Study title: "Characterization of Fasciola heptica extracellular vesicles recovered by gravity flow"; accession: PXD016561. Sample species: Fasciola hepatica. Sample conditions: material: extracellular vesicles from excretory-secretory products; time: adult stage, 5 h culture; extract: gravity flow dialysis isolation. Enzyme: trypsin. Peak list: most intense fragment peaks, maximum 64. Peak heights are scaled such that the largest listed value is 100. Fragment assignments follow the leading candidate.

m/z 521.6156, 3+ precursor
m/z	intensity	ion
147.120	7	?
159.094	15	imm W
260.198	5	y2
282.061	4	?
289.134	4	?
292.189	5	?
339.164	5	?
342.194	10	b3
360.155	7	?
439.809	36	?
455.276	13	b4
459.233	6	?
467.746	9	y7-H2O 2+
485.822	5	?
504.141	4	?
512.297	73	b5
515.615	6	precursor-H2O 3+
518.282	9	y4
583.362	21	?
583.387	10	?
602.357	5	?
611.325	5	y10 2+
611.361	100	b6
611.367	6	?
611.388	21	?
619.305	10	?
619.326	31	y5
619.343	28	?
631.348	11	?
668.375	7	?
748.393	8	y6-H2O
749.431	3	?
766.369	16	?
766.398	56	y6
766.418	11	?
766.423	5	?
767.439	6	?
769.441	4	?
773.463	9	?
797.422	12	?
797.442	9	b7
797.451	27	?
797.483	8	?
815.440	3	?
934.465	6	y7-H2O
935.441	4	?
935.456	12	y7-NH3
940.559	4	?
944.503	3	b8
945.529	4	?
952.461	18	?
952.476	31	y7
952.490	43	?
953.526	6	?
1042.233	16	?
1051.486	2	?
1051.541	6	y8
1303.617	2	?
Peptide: RGQLGVWFTEELK, 0.99
Mods: none | Molecular formula: C72H111N19O20 | Calculated mass: 1561.8253 Da | Share of listed intensity explained: 50% | Bond coverage: 8 of 12 | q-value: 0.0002 | Taxon: Fasciola hepatica